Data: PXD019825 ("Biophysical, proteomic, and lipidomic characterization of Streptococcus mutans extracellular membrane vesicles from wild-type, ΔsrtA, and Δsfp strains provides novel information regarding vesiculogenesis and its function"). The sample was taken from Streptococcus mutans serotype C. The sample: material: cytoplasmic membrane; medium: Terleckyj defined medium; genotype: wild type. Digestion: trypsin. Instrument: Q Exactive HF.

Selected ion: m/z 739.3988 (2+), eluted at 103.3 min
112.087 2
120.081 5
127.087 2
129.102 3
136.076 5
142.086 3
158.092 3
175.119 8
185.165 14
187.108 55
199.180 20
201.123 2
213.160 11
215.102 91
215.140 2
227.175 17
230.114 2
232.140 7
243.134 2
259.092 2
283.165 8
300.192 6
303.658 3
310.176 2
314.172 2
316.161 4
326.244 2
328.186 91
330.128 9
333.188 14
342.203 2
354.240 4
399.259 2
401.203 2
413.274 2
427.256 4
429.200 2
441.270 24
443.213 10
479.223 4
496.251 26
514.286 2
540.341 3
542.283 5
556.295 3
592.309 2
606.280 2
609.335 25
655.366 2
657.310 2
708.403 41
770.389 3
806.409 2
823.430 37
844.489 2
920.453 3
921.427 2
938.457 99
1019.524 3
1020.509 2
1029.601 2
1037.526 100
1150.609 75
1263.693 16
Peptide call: DVILVDDVLYTGR (prob. 0.99)
Modifications: none | Calculated mass: 1476.7824 Da | Mass error: +0.4 ppm | Share of listed intensity explained: 93% | Bonds covered: 11 of 12 | Taxon: Streptococcus mutans | Observed mass: 1476.783 Da | Order taken from the database: D1-V2
Assigned peaks:
175.119	y1
232.140	y2
333.188	y3
496.251	y4
609.335	y5
708.403	y6
823.430	y7
938.457	y8
1037.526	y9
1150.609	y10
1263.693	y11
215.102	b2
328.186	b3
441.270	b4
540.341	b5
655.366	b6
770.389	b7
158.092	y1-17
316.161	y3-17
479.223	y4-17
592.309	y5-17
806.409	y7-17
920.453	y8-18
921.427	y8-17
1019.524	y9-18
310.176	b3-18
187.108	a2
300.192	a3
413.274	a4
185.165	internal VI-28
199.180	internal IL-28
213.160	internal VI
227.175	internal IL
326.244	internal VIL
330.128	internal VDD
429.200	internal VDDV
443.213	internal LVDD
112.087	imm R-17
136.076	imm Y